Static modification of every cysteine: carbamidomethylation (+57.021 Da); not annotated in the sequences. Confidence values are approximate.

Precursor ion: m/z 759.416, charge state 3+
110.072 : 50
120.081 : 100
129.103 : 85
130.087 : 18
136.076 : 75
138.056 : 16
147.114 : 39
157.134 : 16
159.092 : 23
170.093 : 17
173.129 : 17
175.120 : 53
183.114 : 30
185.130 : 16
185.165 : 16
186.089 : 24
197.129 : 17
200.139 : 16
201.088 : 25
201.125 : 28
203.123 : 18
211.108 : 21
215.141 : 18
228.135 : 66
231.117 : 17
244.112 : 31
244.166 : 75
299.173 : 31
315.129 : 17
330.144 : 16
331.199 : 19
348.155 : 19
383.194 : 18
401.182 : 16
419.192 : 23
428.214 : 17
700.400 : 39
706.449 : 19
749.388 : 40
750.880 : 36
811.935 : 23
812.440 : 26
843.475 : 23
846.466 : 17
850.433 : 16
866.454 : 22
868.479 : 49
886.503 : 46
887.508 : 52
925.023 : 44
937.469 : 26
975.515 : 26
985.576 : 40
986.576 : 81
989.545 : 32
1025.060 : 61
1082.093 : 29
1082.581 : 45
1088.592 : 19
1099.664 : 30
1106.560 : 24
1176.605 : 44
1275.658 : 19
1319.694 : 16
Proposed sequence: INAELLFRPTALSTPSFSSPK, 0.99
Modified residues: none
Monoisotopic mass: 2275.2212 Da
Protein: MORC family CW-type zinc finger protein 3 (MORC3, Q14149)
Residues: 485-505
Organism: Homo sapiens
Order taken from the database: F7-R8, P9-L12, P15-S18
Ions assigned:
- 120.081: Imm-F
- 129.103: y1-H2O
- 130.087: y1-NH3
- 147.114: y1
- 200.139: a2
- 211.108: b2-NH3
- 228.135: b2
- 244.166: y2
- 299.173: b3
- 315.129: int NAE
- 331.199: y3
- 419.192: int PSFS
- 428.214: b4
- 749.388: y7
- 811.935: y15^2+
- 812.440: y15^2+ isotope
- 850.433: y8
- 868.479: y16^2+
- 925.023: y17^2+
- 937.469: y9
- 989.545: y18^2+
- 1025.060: y19^2+
- 1082.093: y20^2+
- 1319.694: y13

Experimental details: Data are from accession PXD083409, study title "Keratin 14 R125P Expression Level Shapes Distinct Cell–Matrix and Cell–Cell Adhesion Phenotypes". This one is from Homo sapiens. Protein cleavage by trypsin. Acquired on Q Exactive HF.